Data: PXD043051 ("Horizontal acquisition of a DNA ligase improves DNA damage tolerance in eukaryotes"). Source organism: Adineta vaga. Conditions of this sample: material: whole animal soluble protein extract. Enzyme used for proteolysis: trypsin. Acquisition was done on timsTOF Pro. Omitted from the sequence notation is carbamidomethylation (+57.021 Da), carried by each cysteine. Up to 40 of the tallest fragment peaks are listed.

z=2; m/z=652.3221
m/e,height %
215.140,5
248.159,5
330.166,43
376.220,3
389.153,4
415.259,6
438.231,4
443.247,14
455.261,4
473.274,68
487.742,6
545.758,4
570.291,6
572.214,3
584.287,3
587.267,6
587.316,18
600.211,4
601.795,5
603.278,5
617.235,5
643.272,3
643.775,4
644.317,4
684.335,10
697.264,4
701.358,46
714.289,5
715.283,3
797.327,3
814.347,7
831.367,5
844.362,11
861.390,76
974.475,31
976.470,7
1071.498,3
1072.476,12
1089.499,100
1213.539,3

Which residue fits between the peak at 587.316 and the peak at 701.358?
The match is asparagine (N): gap 114.042, residue mass 114.043.

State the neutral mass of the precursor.
1302.630 Da. Working: subtract the proton mass 1.00728 from the m/z, then multiply by 2.

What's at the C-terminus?
K, that is, lysine.

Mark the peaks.
mz,ion
248.159,y(2)
376.220,y(3)
473.274,y(4)
587.316,y(5)
701.358,y(6)
861.390,y(7)
974.475,y(8)
487.742,y(8)^2
1089.499,y(9)
601.795,y(10)^2
215.140,b(2)
330.166,b(3)
443.247,b(4)
603.278,b(5)
831.367,b(7)
455.261,y(4)-18
570.291,y(5)-17
684.335,y(6)-17
844.362,y(7)-17
1071.498,y(9)-18
1072.476,y(9)-17
814.347,b(7)-17

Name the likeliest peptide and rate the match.
  TIDLCNNPQTK (prob. 99%)

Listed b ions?
b2, b3, b4, b5 and b7.

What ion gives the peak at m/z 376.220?
That's y(3) at m/z 376.220, in other words the last 3 residues (QTK), charge 1+.

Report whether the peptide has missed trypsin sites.
Zero.

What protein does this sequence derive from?
PHD-type domain-containing protein (XAT740_LOCUS17707, A0A814N4J9, Adineta ricciae), residues 2653 to 2663 (not unique: other genes encoding it, 10).